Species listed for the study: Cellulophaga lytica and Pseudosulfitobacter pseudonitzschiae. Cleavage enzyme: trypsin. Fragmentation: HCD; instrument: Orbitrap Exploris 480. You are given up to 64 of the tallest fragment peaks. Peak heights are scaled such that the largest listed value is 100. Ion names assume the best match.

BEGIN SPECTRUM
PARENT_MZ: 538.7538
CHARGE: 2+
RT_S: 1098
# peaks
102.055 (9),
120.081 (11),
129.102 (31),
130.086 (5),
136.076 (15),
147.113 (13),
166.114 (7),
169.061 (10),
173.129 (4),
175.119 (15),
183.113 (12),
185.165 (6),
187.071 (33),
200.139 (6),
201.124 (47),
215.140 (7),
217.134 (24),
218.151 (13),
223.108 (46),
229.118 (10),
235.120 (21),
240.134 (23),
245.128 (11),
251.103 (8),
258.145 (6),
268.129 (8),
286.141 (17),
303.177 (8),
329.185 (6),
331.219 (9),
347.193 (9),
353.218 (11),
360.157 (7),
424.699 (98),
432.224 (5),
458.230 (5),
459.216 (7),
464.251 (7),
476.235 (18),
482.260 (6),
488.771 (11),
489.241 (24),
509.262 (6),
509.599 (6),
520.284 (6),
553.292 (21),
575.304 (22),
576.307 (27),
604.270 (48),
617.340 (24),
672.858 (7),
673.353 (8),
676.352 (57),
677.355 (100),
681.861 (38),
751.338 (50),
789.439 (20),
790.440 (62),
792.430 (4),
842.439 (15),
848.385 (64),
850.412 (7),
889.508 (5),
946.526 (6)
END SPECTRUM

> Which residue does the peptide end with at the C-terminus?
R, arginine.

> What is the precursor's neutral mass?
Result 1075.493 Da; calc: (m/z − 1.00728) × 2.

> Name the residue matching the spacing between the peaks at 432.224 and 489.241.
A residue mass of 57.021, that of glycine (G), matches the observed gap of 57.017.

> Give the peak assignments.
175.12 is y1, 303.18 is y2, 432.22 is y3, 489.24 is y4, 245.13 is y4++, 604.27 is y5, 751.34 is y6, 848.39 is y7, 424.70 is y7++, 229.12 is b2, 102.06 is a1, 201.12 is a2, 360.16 is PFD internal, 120.08 is F immonium

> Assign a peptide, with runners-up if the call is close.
{"EVPFDGEQR": "very strong, 99%"}
Likely co-fragmented peptide: EGVITVEEAK [z=2] - 147.11 is y1, 187.07 is b2, 218.15 is y2, 286.14 is b3, 347.19 is y3, 476.24 is y4, 575.30 is y5, 676.35 is y6, 789.44 is y7